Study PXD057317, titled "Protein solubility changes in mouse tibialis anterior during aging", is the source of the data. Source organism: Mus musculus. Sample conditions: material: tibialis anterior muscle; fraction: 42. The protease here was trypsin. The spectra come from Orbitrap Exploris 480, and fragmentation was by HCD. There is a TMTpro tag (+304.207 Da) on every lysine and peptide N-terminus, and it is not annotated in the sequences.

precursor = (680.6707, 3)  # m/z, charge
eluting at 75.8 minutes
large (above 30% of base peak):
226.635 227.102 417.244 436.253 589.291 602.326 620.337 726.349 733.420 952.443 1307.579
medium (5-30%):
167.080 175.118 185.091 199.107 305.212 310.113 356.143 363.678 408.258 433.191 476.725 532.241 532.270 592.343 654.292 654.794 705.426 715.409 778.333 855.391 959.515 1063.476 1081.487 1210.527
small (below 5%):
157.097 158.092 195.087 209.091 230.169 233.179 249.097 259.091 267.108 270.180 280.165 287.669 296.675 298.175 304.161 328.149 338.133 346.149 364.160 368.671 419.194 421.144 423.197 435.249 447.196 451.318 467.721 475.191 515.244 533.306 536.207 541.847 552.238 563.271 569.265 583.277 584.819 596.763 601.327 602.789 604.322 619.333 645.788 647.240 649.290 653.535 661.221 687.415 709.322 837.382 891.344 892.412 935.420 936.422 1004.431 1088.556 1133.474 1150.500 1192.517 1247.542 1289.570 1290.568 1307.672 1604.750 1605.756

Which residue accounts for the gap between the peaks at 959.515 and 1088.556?
Spacing 129.041 -> glutamate (E), residue mass 129.043.

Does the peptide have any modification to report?
No modifications to list.

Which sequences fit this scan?
MPSIPEEPEHGDLER - 0.99

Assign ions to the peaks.
436.25: b1, 620.34: b3, 952.44: y8, 733.42: b4, 227.10: internal-PE, 726.35: y6, 589.29: y5, 1307.58: y11, 602.33: b3-18, 417.24: y3, 199.11: internal-PE-28, 705.43: a4, 175.12: y1, 356.14: internal-PEE, 363.68: y6^2, 1081.49: y9, 408.26: a1, 532.24: y9-18^2, 476.73: y8^2, 715.41: b4-18, 592.34: a3, 855.39: y7, 305.21: intact tag, 1210.53: y10, 654.79: y11^2 iso1, 185.09: internal-PS, 654.29: y11^2, 167.08: internal-PS-18, 1063.48: y9-18, 532.27: y4, 310.11: internal-HGD, 959.52: b6, 419.19: y7-18^2, 536.21: internal-PEHGD, 1605.76: b12-18, 596.76: y10-18^2, 1192.52: y10-18, 259.09: internal-EE, 1088.56: b7, 709.32: y6-17, 280.17: internal-PSI-18, 209.09: internal-PE-18, 533.31: b2, 423.20: internal-HGDL, 936.42: y8-17 iso1, 467.72: y8-18^2, 346.15: internal-PEH-18, 157.10: internal-PS-28, 298.18: internal-PSI, 1290.57: y11-18 iso1, 935.42: y8-17, 1604.75: y14, 249.10: internal-EH-18, 837.38: y7-18, 649.29: internal-PEHGDL, 1289.57: y11-18, 338.13: internal-PEE-18, 364.16: internal-PEH, 515.24: y4-17, 158.09: y1-17, 195.09: internal-HG, 267.11: internal-EH, 304.16: y2

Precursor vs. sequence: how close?
The calculated m/z is 680.6724, so the error is -2.5 ppm.

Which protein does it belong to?
Striated muscle-specific serine/threonine-protein kinase (Speg, Q62407), residues 1175 to 1189.

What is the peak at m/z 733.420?
Ion b4 is the peak at m/z 733.420: the first 4 residues (MPSI), charge 1+.

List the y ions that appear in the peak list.
y1, y2, y3, y4, y5, y6, y7, y8, y9, y10, y11 and y14.